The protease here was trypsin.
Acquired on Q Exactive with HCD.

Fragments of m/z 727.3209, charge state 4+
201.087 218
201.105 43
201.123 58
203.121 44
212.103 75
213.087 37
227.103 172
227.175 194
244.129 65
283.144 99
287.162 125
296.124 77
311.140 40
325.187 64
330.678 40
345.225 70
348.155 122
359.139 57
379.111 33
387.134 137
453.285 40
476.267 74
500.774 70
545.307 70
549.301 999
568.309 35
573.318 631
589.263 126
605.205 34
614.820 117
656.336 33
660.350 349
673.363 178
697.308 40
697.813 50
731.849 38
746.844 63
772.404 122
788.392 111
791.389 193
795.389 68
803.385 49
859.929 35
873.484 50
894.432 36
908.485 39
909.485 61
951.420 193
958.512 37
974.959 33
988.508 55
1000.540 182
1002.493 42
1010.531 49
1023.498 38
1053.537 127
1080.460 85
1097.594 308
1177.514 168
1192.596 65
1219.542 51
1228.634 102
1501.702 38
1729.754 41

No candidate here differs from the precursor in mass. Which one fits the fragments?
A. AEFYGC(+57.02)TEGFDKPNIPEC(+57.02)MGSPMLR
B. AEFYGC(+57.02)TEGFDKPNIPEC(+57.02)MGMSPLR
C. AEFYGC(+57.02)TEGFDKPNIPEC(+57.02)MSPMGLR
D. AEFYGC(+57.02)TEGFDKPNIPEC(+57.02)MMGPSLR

Candidate C: AEFYGC(+57.02)TEGFDKPNIPEC(+57.02)MSPMGLR. b and y ions matched: 12 for A, 12 for B, 16 for C and 12 for D.

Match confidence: high
Labelled peaks: y3 at 345.225, y4 at 476.267, y5 at 573.318, y5 2+ at 287.162, y6 at 660.350, y6 2+ at 330.678, y7 at 791.389, y8 at 951.420, y9 at 1080.460, y10 at 1177.514, y10 2+ at 589.263, y13 at 1501.702, y17 2+ at 974.959, b2 at 201.087, b3 at 348.155, b15 at 1729.754, PNI internal at 325.187, C(+57.02)MS internal at 379.111, PEC(+57.02) internal at 387.134, KPNI internal at 453.285, PEC(+57.02)MS internal at 605.205